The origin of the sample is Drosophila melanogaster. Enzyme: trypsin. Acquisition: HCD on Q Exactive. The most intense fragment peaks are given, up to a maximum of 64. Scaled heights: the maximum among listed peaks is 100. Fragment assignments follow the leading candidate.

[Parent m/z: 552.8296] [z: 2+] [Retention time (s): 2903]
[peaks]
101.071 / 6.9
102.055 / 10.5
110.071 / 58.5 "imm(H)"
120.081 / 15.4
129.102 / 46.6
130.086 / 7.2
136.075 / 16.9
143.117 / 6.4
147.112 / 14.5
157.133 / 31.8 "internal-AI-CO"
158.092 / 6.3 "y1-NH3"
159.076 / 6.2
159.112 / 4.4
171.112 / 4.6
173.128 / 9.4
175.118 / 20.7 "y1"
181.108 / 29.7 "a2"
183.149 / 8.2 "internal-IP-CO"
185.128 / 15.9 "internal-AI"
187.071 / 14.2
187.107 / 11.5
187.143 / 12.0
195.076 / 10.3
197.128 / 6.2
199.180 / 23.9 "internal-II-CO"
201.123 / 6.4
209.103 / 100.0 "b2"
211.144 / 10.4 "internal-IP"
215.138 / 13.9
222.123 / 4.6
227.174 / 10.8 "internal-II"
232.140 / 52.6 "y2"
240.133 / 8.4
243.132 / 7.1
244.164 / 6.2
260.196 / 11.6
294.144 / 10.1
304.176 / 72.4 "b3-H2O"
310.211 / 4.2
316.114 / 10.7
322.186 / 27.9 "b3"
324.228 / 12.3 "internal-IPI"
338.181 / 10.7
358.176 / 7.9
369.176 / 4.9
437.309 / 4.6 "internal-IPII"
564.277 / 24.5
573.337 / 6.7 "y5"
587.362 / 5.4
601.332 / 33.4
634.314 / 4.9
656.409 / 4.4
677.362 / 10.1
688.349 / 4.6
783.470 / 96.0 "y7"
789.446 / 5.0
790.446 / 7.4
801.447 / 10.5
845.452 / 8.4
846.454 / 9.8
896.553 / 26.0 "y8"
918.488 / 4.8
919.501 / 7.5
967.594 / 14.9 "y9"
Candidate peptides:
* HAIPIIIN[Deamidated]GR, high
PTMs: deamidation on N8; Formula: C50H85N15O13; Monoisotopic mass: 1103.6451 Da; Mass error: -0.4 ppm; Explained intensity: 58%; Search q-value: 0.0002; Order not shown by the fragments: P4-I5, I6-N8